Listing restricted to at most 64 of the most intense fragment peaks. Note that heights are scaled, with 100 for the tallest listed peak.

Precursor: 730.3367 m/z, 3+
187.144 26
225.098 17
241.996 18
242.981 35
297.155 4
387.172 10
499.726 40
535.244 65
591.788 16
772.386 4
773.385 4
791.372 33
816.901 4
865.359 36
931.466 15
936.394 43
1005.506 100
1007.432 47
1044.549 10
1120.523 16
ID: HSPAHQDPQALAAGC[Carbamidomethyl]AEWSR
Estimated confidence: 0.90
Formula: C92H137N31O30S
Share of listed intensity explained: 54%
Backbone bonds with an ion: 7 of 19
Protein match: Glutathione S-transferase family protein (PP_2536, Q88JW1)
Protein positions: 118-137
Precursor neutral mass: 2187.988 Da
Ions assigned:
225.10: b2
297.16: internal PQA
387.17: b7²⁺
499.73: b9²⁺
535.24: b10²⁺
591.79: b11²⁺
865.36: y7
936.39: y8
1007.43: y9
1120.52: y10

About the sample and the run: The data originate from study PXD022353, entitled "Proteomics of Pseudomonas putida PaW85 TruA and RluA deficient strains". Source species: Pseudomonas putida KT2440. Digestion of the proteins employed trypsin. Mass spectrometer used: LTQ Orbitrap XL.